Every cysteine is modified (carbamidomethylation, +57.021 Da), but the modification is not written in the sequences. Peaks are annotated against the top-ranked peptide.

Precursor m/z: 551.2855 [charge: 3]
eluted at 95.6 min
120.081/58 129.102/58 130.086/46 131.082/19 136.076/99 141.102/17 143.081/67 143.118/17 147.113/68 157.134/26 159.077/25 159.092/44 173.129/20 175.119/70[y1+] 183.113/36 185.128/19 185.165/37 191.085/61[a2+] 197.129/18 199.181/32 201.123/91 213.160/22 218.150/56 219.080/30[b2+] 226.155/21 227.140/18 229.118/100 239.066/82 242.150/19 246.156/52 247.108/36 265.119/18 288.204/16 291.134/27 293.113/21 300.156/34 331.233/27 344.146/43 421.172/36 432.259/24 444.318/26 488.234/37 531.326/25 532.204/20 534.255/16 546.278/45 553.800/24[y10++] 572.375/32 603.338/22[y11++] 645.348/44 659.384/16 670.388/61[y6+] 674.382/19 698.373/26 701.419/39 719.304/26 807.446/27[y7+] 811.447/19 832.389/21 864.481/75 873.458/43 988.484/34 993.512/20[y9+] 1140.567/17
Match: SMVEVLADHPGELVR
Probability correct: 90%
Molecular formula: C71H118N20O23S
Precursor mass error: -3.2 ppm
Explained intensity: 14%
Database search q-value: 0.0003
Protein match: Runt-related transcription factor 1 (RUNX1, Q01196)
Residues: 50-64
Species: Homo sapiens
Measured neutral mass: 1650.835 Da
Stretches of unproven order: S1-M2, V3-E4, A7-D8, P10-V14

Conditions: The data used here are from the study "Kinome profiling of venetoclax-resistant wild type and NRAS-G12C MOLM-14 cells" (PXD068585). Sample species: Homo sapiens. Experimental condition: strain: MOLM-14; material: cells; genotype: NRAS G12C; extract: multiplexed kinase inhibitor bead enrichment. Peptides were generated by digestion with trypsin. For these measurements the instrument was Q Exactive HF and fragmentation was done by HCD.